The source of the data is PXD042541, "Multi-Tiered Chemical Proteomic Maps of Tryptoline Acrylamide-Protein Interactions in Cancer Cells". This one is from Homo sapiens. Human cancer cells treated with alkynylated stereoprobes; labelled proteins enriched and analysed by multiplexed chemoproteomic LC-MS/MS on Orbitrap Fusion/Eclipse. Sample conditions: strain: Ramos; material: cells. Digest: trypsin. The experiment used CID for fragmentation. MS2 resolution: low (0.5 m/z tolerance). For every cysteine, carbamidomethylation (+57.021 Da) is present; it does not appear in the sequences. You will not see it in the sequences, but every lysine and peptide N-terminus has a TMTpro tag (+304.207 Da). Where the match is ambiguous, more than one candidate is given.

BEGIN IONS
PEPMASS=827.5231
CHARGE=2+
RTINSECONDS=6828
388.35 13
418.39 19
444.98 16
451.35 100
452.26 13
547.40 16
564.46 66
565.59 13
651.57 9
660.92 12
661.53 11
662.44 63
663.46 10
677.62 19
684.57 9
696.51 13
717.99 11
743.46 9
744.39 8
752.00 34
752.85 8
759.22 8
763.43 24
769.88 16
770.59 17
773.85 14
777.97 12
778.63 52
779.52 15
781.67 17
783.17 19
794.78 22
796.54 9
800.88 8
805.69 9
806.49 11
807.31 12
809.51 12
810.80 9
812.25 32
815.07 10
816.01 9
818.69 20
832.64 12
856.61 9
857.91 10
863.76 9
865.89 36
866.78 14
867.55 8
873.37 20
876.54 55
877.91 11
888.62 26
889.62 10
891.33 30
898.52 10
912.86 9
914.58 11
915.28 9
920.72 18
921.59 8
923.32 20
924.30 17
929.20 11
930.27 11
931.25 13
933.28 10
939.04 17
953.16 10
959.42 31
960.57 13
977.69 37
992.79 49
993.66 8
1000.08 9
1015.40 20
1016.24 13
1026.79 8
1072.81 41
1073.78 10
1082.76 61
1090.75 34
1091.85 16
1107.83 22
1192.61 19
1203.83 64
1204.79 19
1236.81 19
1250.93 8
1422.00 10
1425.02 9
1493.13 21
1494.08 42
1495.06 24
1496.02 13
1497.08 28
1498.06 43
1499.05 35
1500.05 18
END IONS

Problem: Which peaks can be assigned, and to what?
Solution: 451.35: y1, 564.46: y2, 677.62: y3, 778.63: y4, 992.79: y6, 1107.83: y7, 1236.81: y8, 418.39: b1, 547.40: b2, 662.44: b3, 763.43: b4, 876.54: b5, 977.69: b6, 1090.75: b7, 1203.83: b8, 818.69: precursor-H2O^2, 452.26: y1 M+1, 565.59: y2 M+1, 663.46: b3 M+1, 779.52: y4 M+1, 993.66: y6 M+1, 1091.85: b7 M+1, 1204.79: b8 M+1

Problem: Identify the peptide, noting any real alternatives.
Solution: LEDTITLIK
ID confidence: high, 99%

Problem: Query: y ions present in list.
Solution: y1, y2, y3, y4, y6, y7 and y8.